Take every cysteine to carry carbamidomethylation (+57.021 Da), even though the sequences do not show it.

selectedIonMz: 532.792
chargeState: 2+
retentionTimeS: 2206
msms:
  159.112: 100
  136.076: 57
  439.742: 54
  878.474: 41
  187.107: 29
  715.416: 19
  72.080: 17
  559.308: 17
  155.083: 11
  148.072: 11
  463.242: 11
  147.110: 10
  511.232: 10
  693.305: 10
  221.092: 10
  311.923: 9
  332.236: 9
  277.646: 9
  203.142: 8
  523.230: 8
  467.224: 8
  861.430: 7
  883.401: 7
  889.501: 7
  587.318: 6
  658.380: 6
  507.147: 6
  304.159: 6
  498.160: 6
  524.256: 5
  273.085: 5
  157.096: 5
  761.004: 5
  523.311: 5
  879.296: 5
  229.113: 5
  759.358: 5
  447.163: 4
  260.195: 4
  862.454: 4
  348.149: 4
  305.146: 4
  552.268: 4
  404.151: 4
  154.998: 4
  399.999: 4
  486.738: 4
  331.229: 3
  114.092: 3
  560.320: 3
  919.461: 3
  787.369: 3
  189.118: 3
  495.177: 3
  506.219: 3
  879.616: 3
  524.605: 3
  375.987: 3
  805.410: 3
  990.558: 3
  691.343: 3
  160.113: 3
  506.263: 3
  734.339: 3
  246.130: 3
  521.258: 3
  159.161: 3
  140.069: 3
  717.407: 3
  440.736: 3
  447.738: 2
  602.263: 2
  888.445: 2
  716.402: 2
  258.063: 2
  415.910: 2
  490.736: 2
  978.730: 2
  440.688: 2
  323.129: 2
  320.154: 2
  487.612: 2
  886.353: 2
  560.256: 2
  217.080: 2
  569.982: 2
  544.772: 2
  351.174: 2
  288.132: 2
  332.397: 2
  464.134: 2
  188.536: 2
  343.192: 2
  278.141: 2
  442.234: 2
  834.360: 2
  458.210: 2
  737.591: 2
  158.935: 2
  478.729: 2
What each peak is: 147.110 (y1); 260.195 (y2); 331.229 (y3); 559.308 (y5); 658.380 (y6); 715.416 (y7); 878.474 (y8); 439.742 (y8^2); 187.107 (b2); 506.263 (b5); 734.339 (b7); 861.430 (y8-NH3); 787.369 (b8-H2O); 159.112 (a2); 157.096 (int(GV)); 221.092 (int(YG)); 72.080 (imm V); 136.076 (imm Y); 160.113 (a2+i)
Best hit: SVYGVNNAIK
How sure: confident, 98%
Lower-ranked matches: none found
Chemical formula: C47H77N13O15
Bond coverage: 7 of 9
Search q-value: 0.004
Species: Haloferax mediterranei
Specificity: one end was not made by the enzyme

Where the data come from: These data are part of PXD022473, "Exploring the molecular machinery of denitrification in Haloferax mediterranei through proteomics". Organism(s): Haloferax mediterranei ATCC 33500. Sample details: strain: R-4 (ATCC 33500); material: membrane fraction (detergent micelles); genotype: wild type; treatment: anaerobic with 50 mM nitrate (denitrifying); time: 6 days anaerobic incubation; medium: 20% salt water with 0.5% yeast extract; extract: Triton X-100 solubilised membrane proteins; method: reversed-phase peptide LC, positive ESI QTOF, Auto MS/MS. The digesting enzyme was trypsin. The fragments were produced by CID.